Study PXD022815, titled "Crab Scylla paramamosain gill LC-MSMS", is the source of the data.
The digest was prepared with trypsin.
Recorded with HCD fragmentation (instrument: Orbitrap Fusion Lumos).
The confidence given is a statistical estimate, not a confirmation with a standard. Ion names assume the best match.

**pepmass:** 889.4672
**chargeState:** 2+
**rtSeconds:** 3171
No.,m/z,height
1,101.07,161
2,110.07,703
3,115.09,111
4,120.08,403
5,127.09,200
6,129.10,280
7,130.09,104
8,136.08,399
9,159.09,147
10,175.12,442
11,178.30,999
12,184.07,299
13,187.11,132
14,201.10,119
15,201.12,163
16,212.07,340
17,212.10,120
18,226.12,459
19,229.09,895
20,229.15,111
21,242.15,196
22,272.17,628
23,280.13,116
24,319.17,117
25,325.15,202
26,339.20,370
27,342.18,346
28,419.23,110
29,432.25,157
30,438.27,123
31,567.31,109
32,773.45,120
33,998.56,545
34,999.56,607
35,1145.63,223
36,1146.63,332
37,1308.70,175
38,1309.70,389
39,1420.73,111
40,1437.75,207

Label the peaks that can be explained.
{"175.12": "y1 +R", "319.17": "y3 +SG", "432.25": "y4 +I", "773.45": "y7 +IVE", "998.56": "y9 +PQ", "1145.63": "y10 +F", "1308.70": "y11 +Y", "229.09": "b2 +NN", "342.18": "b3 +I", "212.07": "b2-NH3", "325.15": "b3-NH3", "201.10": "a2", "339.20": "int. PQI", "438.27": "int. PQIV", "567.31": "int. PQIVE", "101.07": "Q immonium", "120.08": "F immonium", "136.08": "Y immonium", "999.56": "y9 13C"}

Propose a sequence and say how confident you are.
NNIQYFPQIVEISGR (99%)

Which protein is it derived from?
ethanolamine kinase (O3P69_004183, A0AAW0UFI2), residues 33 to 47.

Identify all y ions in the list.
y1, y3, y4, y7, y9, y10 and y11.

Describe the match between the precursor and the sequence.
Against the calculated m/z of 889.4652, the error is +2.2 ppm.